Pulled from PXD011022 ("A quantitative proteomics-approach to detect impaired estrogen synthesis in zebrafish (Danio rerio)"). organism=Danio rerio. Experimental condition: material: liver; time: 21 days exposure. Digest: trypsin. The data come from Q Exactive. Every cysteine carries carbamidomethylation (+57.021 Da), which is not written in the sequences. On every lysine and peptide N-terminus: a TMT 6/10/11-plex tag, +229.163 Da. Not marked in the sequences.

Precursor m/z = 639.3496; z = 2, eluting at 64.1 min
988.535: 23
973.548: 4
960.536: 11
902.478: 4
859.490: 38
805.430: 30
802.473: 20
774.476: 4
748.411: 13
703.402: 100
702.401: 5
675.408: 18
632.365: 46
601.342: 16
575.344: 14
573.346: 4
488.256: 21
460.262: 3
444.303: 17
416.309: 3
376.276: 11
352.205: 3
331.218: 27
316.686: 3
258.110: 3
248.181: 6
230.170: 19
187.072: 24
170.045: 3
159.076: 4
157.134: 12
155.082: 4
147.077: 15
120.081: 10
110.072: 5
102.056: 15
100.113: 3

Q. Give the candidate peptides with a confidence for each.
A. TIMGAVGEAIS 0.99

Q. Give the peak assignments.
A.
- immonium E, 102.056
- GE-CO internal, 159.076
- GE internal, 187.072
- tag ion, 230.170
- GEA internal, 258.110
- b1+, 331.218
- a2+, 416.309
- b2+, 444.303
- b3+, 575.344
- b4+, 632.365
- a5+, 675.408
- b5+, 703.402
- a6+, 774.476
- b6+, 802.473
- b7+, 859.490
- a8+, 960.536
- b8+, 988.535